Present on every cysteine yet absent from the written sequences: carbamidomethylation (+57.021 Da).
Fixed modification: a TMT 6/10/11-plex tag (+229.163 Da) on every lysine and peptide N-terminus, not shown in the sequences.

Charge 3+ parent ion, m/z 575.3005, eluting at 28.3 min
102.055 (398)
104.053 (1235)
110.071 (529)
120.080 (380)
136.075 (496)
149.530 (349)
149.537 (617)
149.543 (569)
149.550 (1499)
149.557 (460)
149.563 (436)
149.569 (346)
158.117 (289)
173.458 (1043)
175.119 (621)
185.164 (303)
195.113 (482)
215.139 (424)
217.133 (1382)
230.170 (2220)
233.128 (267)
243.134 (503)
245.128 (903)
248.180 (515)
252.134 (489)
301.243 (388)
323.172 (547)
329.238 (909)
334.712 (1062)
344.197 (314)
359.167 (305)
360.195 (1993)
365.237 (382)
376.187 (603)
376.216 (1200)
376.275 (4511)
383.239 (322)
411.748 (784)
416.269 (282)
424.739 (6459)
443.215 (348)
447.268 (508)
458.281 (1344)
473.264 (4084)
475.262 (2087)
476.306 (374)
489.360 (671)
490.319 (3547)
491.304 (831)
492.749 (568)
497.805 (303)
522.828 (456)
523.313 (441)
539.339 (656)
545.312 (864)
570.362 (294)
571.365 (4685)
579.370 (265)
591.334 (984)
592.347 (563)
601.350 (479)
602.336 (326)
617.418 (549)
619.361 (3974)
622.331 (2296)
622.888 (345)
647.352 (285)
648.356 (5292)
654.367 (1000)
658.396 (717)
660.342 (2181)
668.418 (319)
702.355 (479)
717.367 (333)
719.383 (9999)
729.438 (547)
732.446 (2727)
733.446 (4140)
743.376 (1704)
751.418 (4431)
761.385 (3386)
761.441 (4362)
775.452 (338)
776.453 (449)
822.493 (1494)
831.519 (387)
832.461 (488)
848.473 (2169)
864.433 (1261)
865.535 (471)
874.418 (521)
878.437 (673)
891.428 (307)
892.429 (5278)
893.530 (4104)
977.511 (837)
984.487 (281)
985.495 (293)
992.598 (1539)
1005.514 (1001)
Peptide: VSEN(+0.98)TMLPFVSNR
Confidence: confident
Mods: deamidation on N4; Error: -1.0 ppm; Intensity explained: 31%; Cleavages seen: 10 of 12; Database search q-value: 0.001; Order not fixed by the main ion series: V10-N12
Peak labels: 719.383 = y6 | 892.429 = b6 | 761.385 = b5 | 622.331 = y5 | 230.170 = cleaved tag | 660.342 = b4 | 475.262 = y4 | 360.195 = y6^2 | 743.376 = b5-H2O | 864.433 = a6 | 104.053 = imm M | 1005.514 = b7 | 329.238 = b1 | 545.312 = b3 | 977.511 = a7 | 175.119 = y1 | 874.418 = b6-H2O | 832.461 = y7 | 702.355 = y6-NH3 | 102.055 = imm E | 301.243 = a1 | 120.080 = imm F | 344.197 = int(PFV) | 359.167 = y3-NH3 | 416.269 = b2

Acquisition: The sample was obtained from Homo sapiens. Digestion protease: trypsin. The peptide ions were fragmented by HCD; the mass spectrometer was Orbitrap Fusion.